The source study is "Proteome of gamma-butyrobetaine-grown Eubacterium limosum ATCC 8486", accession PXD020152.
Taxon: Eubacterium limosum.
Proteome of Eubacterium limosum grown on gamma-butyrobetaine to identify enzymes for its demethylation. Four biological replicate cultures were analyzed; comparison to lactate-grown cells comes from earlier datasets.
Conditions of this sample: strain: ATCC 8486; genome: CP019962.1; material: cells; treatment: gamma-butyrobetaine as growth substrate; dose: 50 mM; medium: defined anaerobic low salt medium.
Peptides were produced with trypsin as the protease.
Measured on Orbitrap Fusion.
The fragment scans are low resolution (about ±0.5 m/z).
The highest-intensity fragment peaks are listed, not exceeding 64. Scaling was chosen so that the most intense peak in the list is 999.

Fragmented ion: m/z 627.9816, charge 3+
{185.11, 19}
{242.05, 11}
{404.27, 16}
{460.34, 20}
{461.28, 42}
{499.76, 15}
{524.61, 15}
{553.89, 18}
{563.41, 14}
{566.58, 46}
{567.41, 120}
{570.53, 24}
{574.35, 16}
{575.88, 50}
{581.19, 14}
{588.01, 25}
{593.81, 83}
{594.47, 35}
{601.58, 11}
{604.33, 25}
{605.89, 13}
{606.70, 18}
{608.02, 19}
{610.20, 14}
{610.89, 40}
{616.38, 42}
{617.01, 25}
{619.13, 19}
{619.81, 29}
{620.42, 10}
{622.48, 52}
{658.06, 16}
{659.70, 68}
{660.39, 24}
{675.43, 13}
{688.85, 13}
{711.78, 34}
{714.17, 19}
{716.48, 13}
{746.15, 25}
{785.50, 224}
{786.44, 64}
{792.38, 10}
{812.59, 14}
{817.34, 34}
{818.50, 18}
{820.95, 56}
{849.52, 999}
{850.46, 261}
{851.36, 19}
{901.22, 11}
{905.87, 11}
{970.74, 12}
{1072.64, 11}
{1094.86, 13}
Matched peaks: {"711.78": "y13++", "785.50": "y14++", "820.95": "y15++", "849.52": "y16++", "460.34": "b5"}
Top candidate: ALGAFM(+15.99)DTVVDALKDGDK
Certainty: 90%
Calculated mass: 1880.9190 Da
Error: +2.1 ppm
Bonds covered: 4 of 17
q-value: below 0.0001
Protein's organism: Eubacterium limosum
Measured neutral mass: 1880.923 Da